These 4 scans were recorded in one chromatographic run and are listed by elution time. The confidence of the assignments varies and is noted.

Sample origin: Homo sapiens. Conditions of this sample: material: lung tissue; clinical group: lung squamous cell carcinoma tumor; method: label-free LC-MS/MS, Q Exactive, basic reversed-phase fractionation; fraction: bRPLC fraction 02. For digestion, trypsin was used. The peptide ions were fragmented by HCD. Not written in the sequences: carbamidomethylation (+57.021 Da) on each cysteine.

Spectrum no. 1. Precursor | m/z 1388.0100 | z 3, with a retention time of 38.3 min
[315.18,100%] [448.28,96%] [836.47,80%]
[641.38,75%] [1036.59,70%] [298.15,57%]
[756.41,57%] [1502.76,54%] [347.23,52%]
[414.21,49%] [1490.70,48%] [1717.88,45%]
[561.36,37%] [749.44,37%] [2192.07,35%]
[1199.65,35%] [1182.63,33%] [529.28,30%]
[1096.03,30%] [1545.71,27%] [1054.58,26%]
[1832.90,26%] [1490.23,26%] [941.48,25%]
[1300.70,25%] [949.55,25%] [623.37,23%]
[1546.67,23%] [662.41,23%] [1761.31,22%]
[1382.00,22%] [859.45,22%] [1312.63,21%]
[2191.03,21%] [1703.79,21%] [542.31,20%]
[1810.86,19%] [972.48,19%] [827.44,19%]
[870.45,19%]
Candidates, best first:
#1 VQWKVDNALQSGNSQ(+0.98)ESVTEQDSKDSTYSLSSTLTLSK	uncertain
#2 VQWKVDNALQSGN(+0.98)SQESVTEQDSKDSTYSLSSTLTLSK	outside chance
#3 VQWKVDNALQSGNSQESVTEQ(+0.98)DSKDSTYSLSSTLTLSK	outside chance
#4 VQWKVDNALQSGNSQESVTEQDSKDSTYSLSSTLTLSK via the M+1 peak	outside chance
Peak annotations, taking the likeliest candidate: [(315.18, "int. WK"), (347.23, "y3"), (414.21, "b3"), (448.28, "y4"), (529.28, "int. WKVD"), (542.31, "b4"), (561.36, "y5"), (623.37, "b5-H2O"), (641.38, "b5"), (662.41, "y6"), (749.44, "y7"), (756.41, "b6"), (836.47, "y8"), (859.45, "y16(2+)"), (870.45, "b7"), (941.48, "b8"), (949.55, "y9"), (972.48, "y18-NH3(2+)"), (1036.59, "y10"), (1054.58, "b9"), (1096.03, "y20(2+)"), (1182.63, "b10"), (1199.65, "y11"), (1300.70, "y12"), (1382.00, "prec-H2O(3+)"), (1490.70, "y28(2+)"), (1502.76, "y14"), (1545.71, "y29-H2O(2+)"), (1703.79, "y32(2+)"), (1717.88, "y16"), (1761.31, "y33(2+)"), (1810.86, "y34(2+)"), (1832.90, "y17")]

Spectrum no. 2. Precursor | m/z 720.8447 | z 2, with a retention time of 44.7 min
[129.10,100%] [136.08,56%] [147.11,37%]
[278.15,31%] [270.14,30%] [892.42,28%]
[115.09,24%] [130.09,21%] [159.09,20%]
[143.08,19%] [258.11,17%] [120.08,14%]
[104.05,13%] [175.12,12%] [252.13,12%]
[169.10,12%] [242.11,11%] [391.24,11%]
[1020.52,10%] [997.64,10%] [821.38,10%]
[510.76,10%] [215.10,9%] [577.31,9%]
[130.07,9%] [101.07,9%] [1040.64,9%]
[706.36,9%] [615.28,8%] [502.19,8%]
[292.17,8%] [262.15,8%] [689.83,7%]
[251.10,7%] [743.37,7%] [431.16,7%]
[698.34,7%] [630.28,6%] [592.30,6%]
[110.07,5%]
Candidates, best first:
#1 (+43.01)-VDYKADEWLMK	secure
Monoisotopic mass: 1439.6755 Da
Peak annotations: [(104.05, "Imm-M"), (115.09, "a1"), (129.10, "y1-H2O"), (130.09, "y1-NH3"), (136.08, "Imm-Y"), (143.08, "b1"), (147.11, "y1"), (159.09, "Imm-W"), (258.11, "b2"), (278.15, "y2"), (292.17, "int. YK"), (391.24, "y3"), (431.16, "int. DEW"), (502.19, "int. ADEW"), (510.76, "y8(2+)"), (577.31, "y4"), (592.30, "y9(2+)"), (706.36, "y5"), (821.38, "y6"), (892.42, "y7"), (1020.52, "y8")]

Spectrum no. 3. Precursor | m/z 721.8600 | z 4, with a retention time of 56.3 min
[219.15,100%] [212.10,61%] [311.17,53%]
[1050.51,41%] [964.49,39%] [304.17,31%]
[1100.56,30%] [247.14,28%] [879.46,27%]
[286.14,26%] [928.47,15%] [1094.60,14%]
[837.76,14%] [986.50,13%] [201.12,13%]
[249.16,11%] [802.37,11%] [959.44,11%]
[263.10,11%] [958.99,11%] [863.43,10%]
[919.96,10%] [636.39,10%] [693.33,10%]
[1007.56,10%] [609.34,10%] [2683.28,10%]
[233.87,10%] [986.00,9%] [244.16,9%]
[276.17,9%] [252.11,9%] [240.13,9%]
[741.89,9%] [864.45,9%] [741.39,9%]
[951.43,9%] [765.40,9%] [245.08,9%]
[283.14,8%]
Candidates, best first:
#1 VFGAPNVVEDEIDQYLSKQDGKIYR via the M+1 peak	outside chance
#2 VFGAPN(+0.98)VVEDEIDQYLSKQDGKIYR	outside chance
#3 VFGAPNVVEDEIDQ(+0.98)YLSKQDGKIYR	outside chance
Protein: Nuclear protein localization protein 4 homolog (NPLOC4, Q8TAT6)
Peak annotations, taking the likeliest candidate: [(201.12, "int. LS"), (212.10, "int. PN"), (219.15, "a2"), (245.08, "int. ED"), (247.14, "b2"), (276.17, "a3"), (283.14, "int. APN"), (304.17, "b3"), (311.17, "int. PNV"), (636.39, "y5"), (741.39, "y12-NH3(2+)"), (741.89, "y12-NH3(2+)+i"), (879.46, "y7"), (919.96, "y15-NH3(2+)"), (928.47, "y15(2+)"), (986.00, "y16(2+)"), (986.50, "y16(2+)+i"), (1007.56, "y8"), (1050.51, "y17(2+)"), (1094.60, "y9")]

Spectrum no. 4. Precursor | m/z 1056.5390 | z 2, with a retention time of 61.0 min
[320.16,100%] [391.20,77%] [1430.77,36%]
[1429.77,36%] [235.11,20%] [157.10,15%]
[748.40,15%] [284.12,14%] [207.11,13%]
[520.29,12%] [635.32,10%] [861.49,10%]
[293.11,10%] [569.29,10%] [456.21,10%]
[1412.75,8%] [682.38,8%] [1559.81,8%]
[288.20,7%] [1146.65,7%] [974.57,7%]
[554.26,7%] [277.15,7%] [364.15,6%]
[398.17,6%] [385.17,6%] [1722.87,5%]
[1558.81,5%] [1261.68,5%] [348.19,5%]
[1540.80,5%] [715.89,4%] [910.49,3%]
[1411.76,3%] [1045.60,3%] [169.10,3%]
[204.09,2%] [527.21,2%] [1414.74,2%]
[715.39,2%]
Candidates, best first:
#1 (+43.01)-LYAYEPADTALLLDNMKK	secure
Monoisotopic mass: 2111.0609 Da | Protein: Anterior gradient protein 2 homolog (AGR2, O95994)
Peak annotations: [(157.10, "b1"), (169.10, "int. PA"), (207.11, "int. YA-CO"), (235.11, "int. YA"), (284.12, "int. PAD"), (293.11, "int. YE"), (320.16, "b2"), (364.15, "int. AYE"), (385.17, "int. PADT"), (391.20, "b3"), (398.17, "int. YAY"), (456.21, "int. PADTA"), (520.29, "y4"), (527.21, "int. YAYE"), (554.26, "b4"), (569.29, "int. PADTAL"), (635.32, "y5"), (715.39, "y13(2+)"), (748.40, "y6"), (861.49, "y7"), (974.57, "y8"), (1045.60, "y9"), (1146.65, "y10"), (1261.68, "y11"), (1411.76, "y13-H2O"), (1412.75, "y13-NH3"), (1429.77, "y13"), (1430.77, "y13+i"), (1540.80, "y14-H2O"), (1558.81, "y14"), (1559.81, "y14+i")]